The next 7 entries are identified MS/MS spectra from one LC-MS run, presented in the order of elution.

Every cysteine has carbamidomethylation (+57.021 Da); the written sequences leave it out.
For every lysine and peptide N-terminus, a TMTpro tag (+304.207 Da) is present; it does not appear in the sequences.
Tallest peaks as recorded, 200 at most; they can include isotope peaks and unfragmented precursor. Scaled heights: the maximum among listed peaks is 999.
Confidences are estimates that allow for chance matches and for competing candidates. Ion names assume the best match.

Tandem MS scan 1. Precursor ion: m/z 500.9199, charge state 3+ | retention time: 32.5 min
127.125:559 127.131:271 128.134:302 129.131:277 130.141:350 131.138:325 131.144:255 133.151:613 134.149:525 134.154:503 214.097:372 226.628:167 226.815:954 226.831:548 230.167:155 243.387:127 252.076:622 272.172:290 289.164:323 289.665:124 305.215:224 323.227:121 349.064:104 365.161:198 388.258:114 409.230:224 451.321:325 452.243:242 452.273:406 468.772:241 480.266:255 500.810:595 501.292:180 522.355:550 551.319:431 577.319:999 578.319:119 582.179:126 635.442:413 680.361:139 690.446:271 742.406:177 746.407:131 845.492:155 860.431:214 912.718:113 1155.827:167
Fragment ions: 272.172 (y2), 409.230 (y3), 480.266 (y4), 577.319 (y5), 289.164 (y5++), 551.319 (b2), 680.361 (b3), 860.431 (b5-CH4SO), 305.215 (whole tag), 127.125 (reporter ion), 127.131 (reporter ion), 128.134 (reporter ion), 129.131 (reporter ion), 130.141 (reporter ion), 131.138 (reporter ion), 131.144 (reporter ion), 133.151 (reporter ion), 134.149 (reporter ion), 134.154 (reporter ion), 289.665 (y5++ M+1), 578.319 (y5 M+1)
Shortlist:
  M[+15.9949]VEEDPAHPR [secure]
Cleavages seen: 6 of 9 | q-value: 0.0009

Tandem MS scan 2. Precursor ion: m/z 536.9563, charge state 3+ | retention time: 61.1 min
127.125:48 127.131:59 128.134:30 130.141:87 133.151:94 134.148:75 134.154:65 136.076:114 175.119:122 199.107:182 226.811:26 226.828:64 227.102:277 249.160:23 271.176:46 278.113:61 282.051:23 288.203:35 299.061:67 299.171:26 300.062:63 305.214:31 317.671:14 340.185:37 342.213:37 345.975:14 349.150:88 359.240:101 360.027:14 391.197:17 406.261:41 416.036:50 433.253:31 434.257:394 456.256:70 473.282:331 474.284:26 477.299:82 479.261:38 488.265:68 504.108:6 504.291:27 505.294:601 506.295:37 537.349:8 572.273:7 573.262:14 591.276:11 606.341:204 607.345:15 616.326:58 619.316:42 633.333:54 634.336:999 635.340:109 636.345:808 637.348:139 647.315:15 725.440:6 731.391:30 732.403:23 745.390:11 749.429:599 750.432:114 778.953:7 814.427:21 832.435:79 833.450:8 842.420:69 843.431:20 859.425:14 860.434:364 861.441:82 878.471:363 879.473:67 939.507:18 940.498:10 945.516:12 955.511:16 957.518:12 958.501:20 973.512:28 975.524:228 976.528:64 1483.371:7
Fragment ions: 175.119 (y1), 288.203 (y2), 359.240 (y3), 473.282 (y4), 636.345 (y5), 749.429 (y6), 878.471 (y7), 975.524 (y8), 488.265 (y8++), 434.257 (b1), 505.294 (b2), 634.336 (b3), 731.391 (b4), 860.434 (b5), 973.512 (b6), 271.176 (y2-NH3), 342.213 (y3-NH3), 456.256 (y4-NH3), 619.316 (y5-NH3), 957.518 (y8-H2O), 958.501 (y8-NH3), 479.261 (y8-H2O++), 616.326 (b3-H2O), 842.420 (b5-H2O), 955.511 (b6-H2O), 406.261 (a1), 477.299 (a2), 606.341 (a3), 832.435 (a5), 945.516 (a6), 199.107 (internal-EP-CO), 227.102 (internal-EP), 278.113 (internal-YN), 299.171 (internal-NAI), 340.185 (internal-PEI), 349.150 (internal-YNA), 391.197 (internal-IYN), 136.076 (imm Y), 305.214 (whole tag), 127.125 (reporter ion), 127.131 (reporter ion), 128.134 (reporter ion), 130.141 (reporter ion), 133.151 (reporter ion), 134.148 (reporter ion), 134.154 (reporter ion), 474.284 (y4 M+1), 506.295 (b2 M+1), 607.345 (a3 M+1), 635.340 (b3 M+1), 637.348 (y5 M+1), 750.432 (y6 M+1), 843.431 (b5-H2O M+1), 861.441 (b5 M+1), 879.473 (y7 M+1), 976.528 (y8 M+1)
Shortlist:
  EAEPEIYNAIR [secure]
Cleavages seen: 10 of 10 | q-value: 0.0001

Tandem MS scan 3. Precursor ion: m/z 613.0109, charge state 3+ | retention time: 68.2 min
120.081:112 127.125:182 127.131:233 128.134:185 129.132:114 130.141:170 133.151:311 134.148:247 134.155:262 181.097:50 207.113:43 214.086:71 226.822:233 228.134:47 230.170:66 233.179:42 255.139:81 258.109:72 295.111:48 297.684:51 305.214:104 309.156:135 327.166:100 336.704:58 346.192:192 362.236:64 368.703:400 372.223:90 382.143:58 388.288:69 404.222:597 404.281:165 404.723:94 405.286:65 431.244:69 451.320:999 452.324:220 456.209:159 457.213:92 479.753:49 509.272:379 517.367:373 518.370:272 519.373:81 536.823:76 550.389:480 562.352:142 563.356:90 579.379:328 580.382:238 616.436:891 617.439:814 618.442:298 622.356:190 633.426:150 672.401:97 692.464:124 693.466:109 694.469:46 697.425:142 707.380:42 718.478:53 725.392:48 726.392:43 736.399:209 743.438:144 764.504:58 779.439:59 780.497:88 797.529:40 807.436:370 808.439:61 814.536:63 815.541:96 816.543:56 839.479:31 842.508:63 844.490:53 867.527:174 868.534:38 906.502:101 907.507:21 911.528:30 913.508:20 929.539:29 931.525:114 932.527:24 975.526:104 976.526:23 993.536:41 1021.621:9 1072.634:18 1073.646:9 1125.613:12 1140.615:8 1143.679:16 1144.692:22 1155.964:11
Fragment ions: 451.320 (y1), 550.389 (y2), 697.425 (y3), 844.490 (y4), 931.525 (y5), 362.236 (b1), 509.272 (b2), 622.356 (b3), 736.399 (b4), 807.436 (b5), 906.502 (b6), 993.536 (b7), 1140.615 (b8), 633.426 (y3-CH4SO), 780.497 (y4-CH4SO), 867.527 (y5-CH4SO), 913.508 (y5-H2O), 672.401 (b4-CH4SO), 743.438 (b5-CH4SO), 842.508 (b6-CH4SO), 929.539 (b7-CH4SO), 975.526 (b7-H2O), 779.439 (a5), 382.143 (internal-SFM[+15.9949]), 120.081 (imm F), 305.214 (whole tag), 127.125 (reporter ion), 127.131 (reporter ion), 128.134 (reporter ion), 129.132 (reporter ion), 130.141 (reporter ion), 133.151 (reporter ion), 134.148 (reporter ion), 134.155 (reporter ion), 452.324 (y1 M+1), 808.439 (b5 M+1), 868.534 (y5-CH4SO M+1), 907.507 (b6 M+1), 932.527 (y5 M+1), 976.526 (b7-H2O M+1)
Shortlist:
  GM[+15.9949]INAVSFM[+15.9949]VK [secure]
Cleavages seen: 10 of 10 | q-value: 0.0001

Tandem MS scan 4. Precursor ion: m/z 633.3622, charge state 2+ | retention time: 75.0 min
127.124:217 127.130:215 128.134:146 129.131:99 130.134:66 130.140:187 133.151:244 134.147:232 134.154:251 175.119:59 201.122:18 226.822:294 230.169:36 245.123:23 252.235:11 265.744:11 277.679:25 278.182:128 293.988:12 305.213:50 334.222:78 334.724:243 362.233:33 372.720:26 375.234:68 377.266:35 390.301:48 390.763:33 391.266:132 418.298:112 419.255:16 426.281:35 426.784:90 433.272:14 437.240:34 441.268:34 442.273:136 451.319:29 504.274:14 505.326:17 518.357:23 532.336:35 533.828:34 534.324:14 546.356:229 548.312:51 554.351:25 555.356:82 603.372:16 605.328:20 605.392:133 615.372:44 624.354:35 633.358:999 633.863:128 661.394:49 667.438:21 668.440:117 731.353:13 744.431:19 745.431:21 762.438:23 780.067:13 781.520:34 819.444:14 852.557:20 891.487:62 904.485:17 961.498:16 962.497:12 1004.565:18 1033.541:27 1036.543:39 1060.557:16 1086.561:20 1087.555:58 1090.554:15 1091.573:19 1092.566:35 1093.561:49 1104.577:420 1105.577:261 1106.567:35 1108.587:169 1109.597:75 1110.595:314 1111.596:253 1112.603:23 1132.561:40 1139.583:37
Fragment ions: 175.119 (y1), 375.234 (y3), 504.274 (y4), 605.328 (y5), 904.485 (y7), 362.233 (b1), 548.312 (b2), 661.394 (b3), 762.438 (b4), 891.487 (b5), 1004.565 (b6), 245.123 (y2-NH3), 744.431 (b4-H2O), 624.354 (p-H2O++), 633.358 (p++), 305.213 (whole tag), 127.124 (reporter ion), 127.130 (reporter ion), 128.134 (reporter ion), 129.131 (reporter ion), 130.134 (reporter ion), 130.140 (reporter ion), 133.151 (reporter ion), 134.147 (reporter ion), 134.154 (reporter ion), 633.863 (p++ M+1)
Shortlist:
  GWLTELSR [probable]
Cleavages seen: 7 of 7 | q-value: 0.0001

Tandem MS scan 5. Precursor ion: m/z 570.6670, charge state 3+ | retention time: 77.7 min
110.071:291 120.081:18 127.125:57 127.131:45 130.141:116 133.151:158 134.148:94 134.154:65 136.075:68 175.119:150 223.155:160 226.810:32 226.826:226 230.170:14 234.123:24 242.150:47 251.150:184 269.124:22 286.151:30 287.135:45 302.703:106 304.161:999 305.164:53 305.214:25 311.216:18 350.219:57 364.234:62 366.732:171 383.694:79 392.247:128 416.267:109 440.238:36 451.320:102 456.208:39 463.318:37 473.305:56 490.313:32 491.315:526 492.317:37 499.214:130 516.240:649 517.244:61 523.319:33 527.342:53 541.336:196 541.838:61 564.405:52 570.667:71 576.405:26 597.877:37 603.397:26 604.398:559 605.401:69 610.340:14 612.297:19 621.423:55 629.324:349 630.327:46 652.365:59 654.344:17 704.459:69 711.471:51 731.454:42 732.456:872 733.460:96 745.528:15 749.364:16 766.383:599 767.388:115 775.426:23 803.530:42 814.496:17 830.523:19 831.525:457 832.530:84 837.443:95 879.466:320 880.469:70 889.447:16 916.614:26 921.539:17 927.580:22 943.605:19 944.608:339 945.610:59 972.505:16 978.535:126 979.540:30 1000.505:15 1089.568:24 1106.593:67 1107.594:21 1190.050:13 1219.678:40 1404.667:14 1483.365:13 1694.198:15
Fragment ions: 175.119 (y1), 304.161 (y2), 516.240 (y4), 629.324 (y5), 766.383 (y6), 383.694 (y6++), 879.466 (y7), 440.238 (y7++), 978.535 (y8), 1106.593 (y9), 1219.678 (y10), 610.340 (y10++), 392.247 (b1), 491.315 (b2), 604.398 (b3), 732.456 (b4), 831.525 (b5), 944.608 (b6), 541.336 (b7++), 597.877 (b8++), 286.151 (y2-H2O), 287.135 (y2-NH3), 499.214 (y4-NH3), 612.297 (y5-NH3), 749.364 (y6-NH3), 1089.568 (y9-NH3), 473.305 (b2-H2O), 814.496 (b5-NH3), 927.580 (b6-NH3), 463.318 (a2), 576.405 (a3), 704.459 (a4), 803.530 (a5), 916.614 (a6), 570.667 (p+++), 223.155 (internal-LH-CO), 242.150 (internal-LQ), 251.150 (internal-LH), 350.219 (internal-VLH), 364.234 (internal-LHI), 110.071 (imm H), 305.214 (whole tag), 127.125 (reporter ion), 127.131 (reporter ion), 130.141 (reporter ion), 133.151 (reporter ion), 134.148 (reporter ion), 134.154 (reporter ion), 305.164 (y2 M+1), 492.317 (b2 M+1), 517.244 (y4 M+1), 541.838 (b7++ M+1), 605.401 (b3 M+1), 630.327 (y5 M+1), 733.460 (b4 M+1), 767.388 (y6 M+1), 832.530 (b5 M+1), 880.469 (y7 M+1), 945.610 (b6 M+1), 979.540 (y8 M+1), 1107.594 (y9 M+1)
Shortlist:
  SVLQVLHIPDER [secure]
Cleavages seen: 10 of 11 | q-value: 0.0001
Apparently also in the isolation window: FAENAYFIK (3+, m/z 570.99): 451.320 (y1), 523.319 (b2), 564.405 (y2), 652.365 (b3), 711.471 (y3), 837.443 (b5), 1000.505 (b6)

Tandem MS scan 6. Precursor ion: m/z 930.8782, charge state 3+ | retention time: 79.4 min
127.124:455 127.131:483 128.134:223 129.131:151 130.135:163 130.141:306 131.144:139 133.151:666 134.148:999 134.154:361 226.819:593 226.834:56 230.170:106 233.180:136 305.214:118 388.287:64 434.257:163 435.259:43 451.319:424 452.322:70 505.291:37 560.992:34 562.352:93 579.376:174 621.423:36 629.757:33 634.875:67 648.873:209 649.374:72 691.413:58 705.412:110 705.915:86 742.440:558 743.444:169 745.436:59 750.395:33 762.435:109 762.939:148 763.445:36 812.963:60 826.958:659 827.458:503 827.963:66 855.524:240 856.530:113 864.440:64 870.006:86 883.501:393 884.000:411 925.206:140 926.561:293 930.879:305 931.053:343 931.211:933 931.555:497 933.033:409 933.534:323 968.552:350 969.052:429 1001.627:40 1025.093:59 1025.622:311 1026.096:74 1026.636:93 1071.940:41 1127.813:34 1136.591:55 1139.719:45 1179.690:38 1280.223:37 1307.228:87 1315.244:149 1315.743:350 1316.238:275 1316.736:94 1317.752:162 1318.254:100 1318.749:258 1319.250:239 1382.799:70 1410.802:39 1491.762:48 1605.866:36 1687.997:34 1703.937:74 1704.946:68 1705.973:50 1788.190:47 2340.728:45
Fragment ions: 451.319 (y1), 579.376 (y2), 742.440 (y3), 855.524 (y4), 926.561 (y5), 1025.622 (y6), 434.257 (b1), 750.395 (b4), 864.440 (b5), 648.873 (b6++), 705.412 (b7++), 762.435 (b8++), 826.958 (b9++), 883.501 (b10++), 933.033 (b11++), 968.552 (b12++), 1025.093 (b13++), 562.352 (y2-NH3), 925.206 (p-NH3+++), 930.879 (p+++), 305.214 (whole tag), 127.124 (reporter ion), 127.131 (reporter ion), 128.134 (reporter ion), 129.131 (reporter ion), 130.135 (reporter ion), 130.141 (reporter ion), 131.144 (reporter ion), 133.151 (reporter ion), 134.148 (reporter ion), 134.154 (reporter ion), 435.259 (b1 M+1), 452.322 (y1 M+1), 649.374 (b6++ M+1), 705.915 (b7++ M+1), 743.444 (y3 M+1), 762.939 (b8++ M+1), 763.445 (b8++ M+2), 827.458 (b9++ M+1), 827.963 (b9++ M+2), 856.530 (y4 M+1), 884.000 (b10++ M+1), 931.211 (p+++ M+1), 933.534 (b11++ M+1), 969.052 (b12++ M+1)
Shortlist:
  ESTQNKLNEIVAIYQK [secure]
Cleavages seen: 13 of 15 | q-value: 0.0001

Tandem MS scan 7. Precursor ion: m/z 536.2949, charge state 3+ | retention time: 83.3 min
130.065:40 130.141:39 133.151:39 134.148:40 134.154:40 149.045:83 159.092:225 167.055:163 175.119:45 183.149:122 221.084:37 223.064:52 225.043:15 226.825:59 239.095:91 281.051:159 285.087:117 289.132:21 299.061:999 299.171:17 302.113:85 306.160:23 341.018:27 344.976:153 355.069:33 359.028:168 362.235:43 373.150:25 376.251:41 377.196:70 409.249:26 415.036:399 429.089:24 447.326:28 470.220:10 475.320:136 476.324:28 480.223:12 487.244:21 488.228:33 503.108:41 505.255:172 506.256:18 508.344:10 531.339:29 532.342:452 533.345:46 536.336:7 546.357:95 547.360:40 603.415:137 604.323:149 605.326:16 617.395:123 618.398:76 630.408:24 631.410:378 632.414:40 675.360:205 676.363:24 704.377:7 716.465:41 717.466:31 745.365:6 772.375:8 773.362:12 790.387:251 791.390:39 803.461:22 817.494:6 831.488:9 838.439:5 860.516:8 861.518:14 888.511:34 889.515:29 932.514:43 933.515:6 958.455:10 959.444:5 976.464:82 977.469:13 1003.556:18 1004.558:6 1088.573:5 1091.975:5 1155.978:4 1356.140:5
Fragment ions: 175.119 (y1), 306.160 (y2), 377.196 (y3), 505.255 (y4), 604.323 (y5), 675.360 (y6), 790.387 (y7), 976.464 (y8), 362.235 (b1), 475.320 (b2), 532.342 (b3), 631.410 (b4), 817.494 (b5), 932.514 (b6), 1003.556 (b7), 289.132 (y2-NH3), 487.244 (y4-H2O), 488.228 (y4-NH3), 772.375 (y7-H2O), 773.362 (y7-NH3), 958.455 (y8-H2O), 959.444 (y8-NH3), 480.223 (y8-NH3++), 447.326 (a2), 603.415 (a4), 299.171 (internal-AVQ), 302.113 (internal-WD), 373.150 (internal-WDA), 159.092 (imm W), 130.141 (reporter ion), 133.151 (reporter ion), 134.148 (reporter ion), 134.154 (reporter ion), 476.324 (b2 M+1), 506.256 (y4 M+1), 533.345 (b3 M+1), 605.326 (y5 M+1), 632.414 (b4 M+1), 676.363 (y6 M+1), 791.390 (y7 M+1), 933.515 (b6 M+1), 977.469 (y8 M+1), 1004.558 (b7 M+1)
Shortlist:
  GLGVWDAVQAMR [secure]
Cleavages seen: 11 of 11 | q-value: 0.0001

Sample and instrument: Digestion of the proteins employed trypsin. Spectra from Orbitrap Fusion Lumos.